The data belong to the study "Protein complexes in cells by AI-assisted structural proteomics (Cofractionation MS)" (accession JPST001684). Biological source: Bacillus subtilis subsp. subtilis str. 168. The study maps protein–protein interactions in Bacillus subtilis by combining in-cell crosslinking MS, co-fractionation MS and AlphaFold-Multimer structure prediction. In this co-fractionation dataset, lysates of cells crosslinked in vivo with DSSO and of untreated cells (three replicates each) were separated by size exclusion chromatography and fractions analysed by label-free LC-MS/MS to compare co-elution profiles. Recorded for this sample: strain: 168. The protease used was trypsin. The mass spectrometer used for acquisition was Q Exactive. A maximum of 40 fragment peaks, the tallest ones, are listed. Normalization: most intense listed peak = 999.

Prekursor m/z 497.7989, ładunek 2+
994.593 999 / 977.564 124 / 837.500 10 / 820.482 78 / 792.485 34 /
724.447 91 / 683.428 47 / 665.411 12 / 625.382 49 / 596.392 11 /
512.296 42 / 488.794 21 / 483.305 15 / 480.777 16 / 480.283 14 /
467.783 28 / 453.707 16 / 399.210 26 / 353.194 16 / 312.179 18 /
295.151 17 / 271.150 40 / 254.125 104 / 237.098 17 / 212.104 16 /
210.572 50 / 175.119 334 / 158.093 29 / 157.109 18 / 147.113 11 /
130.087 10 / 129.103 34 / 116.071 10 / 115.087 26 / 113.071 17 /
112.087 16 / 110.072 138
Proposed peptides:
#1 NRVILSHR, 0.99
PTMs: none
Cleavages seen: 6 of 7
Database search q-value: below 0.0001
What each peak is: 110.072 -> imm H, 112.087 -> imm R-NH3, 157.109 -> y1-H2O, 158.093 -> y1-NH3, 175.119 -> y1, 254.125 -> b2-NH3, 271.150 -> b2, 295.151 -> y2-NH3, 312.179 -> y2, 353.194 -> b3-NH3, 399.210 -> y3, 483.305 -> b4, 488.794 -> prec-H2O^2, 512.296 -> y4, 596.392 -> b5, 625.382 -> y5, 665.411 -> b6-H2O, 683.428 -> b6, 724.447 -> y6, 792.485 -> a7, 820.482 -> b7, 994.593 -> prec